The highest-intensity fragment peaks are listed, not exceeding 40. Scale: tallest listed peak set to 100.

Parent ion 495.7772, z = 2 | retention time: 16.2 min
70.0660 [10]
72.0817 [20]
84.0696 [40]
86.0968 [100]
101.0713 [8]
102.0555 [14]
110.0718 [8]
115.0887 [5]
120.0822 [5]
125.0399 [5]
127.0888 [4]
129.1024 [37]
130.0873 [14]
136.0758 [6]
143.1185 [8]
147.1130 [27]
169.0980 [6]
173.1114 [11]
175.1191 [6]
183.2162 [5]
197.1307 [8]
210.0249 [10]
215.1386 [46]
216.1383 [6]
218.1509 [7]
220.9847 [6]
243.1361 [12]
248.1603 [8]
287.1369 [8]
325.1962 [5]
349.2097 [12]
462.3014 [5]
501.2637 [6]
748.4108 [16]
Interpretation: LEGTQLTTK
Conf.: confident
Close rivals: none
Chemical formula: C42H75N11O16
Monoisotopic mass: 989.5393 Da
Mass error: +0.5 ppm
Backbone bonds with an ion: 5 of 8
Protein's organism: Streptococcus pneumoniae
Neutral mass: 989.540 Da
Ions assigned: 86.0968 is imm(L/I), 101.0713 is imm(Q), 102.0555 is imm(E), 129.1024 is y1-H2O, 130.0873 is y1-NH3, 147.1130 is y1, 215.1386 is a2, 243.1361 is b2, 248.1603 is y2, 287.1369 is int(GTQ), 349.2097 is y3, 462.3014 is y4, 748.4108 is y7

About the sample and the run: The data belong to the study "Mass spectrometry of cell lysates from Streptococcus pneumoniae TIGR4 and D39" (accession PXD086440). Species in the dataset: Streptococcus pneumoniae TIGR4 and Streptococcus pneumoniae D39. Sample conditions: strain: TIGR4; genotype: wild type; material: cell lysate; extract: size-exclusion fractions 4-5, >10 kDa, SDS-PAGE band. Peptides were generated by digestion with trypsin. Acquired on Q Exactive HF.